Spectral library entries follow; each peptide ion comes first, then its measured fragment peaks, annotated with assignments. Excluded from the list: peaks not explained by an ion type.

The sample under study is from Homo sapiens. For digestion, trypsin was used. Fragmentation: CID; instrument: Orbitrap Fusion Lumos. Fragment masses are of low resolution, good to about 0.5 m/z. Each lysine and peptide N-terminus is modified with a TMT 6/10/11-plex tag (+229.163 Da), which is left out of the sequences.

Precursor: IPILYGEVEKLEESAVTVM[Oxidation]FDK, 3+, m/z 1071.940
[343.25,4] b1
[376.25,5] y1
[785.37,3] y4
[857.74,3] b11^2
[884.37,2] y5
[985.62,8] y6
[986.70,13] b13^2
[1050.89,100] y14^2
[1115.38,16] b16^2
[1165.94,5] b17^2
[1193.22,3] y17^2
[1215.41,2] b18^2
[1242.69,6] y9
[1288.98,3] b19^2
[1331.47,3] y19^2
[1371.75,3] y10
[1372.61,2] y10 13C
[1420.02,11] b21^2
[1436.50,43] y21^2
[1500.82,2] y11
[1501.76,2] y11 13C
ID confidence: 99%

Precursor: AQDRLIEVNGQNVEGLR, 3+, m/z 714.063
[345.19,27] y3
[350.69,11] b4^2
[407.25,7] b5^2
[474.24,8] y4
[528.42,48] b7^2
[544.30,44] b3
[573.32,9] y5
[634.98,28] b9^2
[663.60,11] b10^2
[682.45,17] b4-H2O
[708.37,87] prec-H2O^3
[727.70,18] b11^2
[784.68,56] b12^2
[796.51,15] b5-NH3
[797.54,7] b5-NH3 13C
[799.10,100] y14^2
[815.43,8] y7
[834.17,33] b13^2
[856.57,7] y15^2
[872.43,22] y8
[873.47,13] y8 13C
[898.65,94] b14^2
[920.52,9] y16^2
[927.18,50] b15^2
[983.41,42] b16^2
[986.50,23] y9
[987.49,8] y9 13C
[1038.56,11] b7-NH3
[1055.66,10] b7
[1085.56,29] y10
[1086.66,8] y10 13C
[1214.66,11] y11
ID confidence: 99%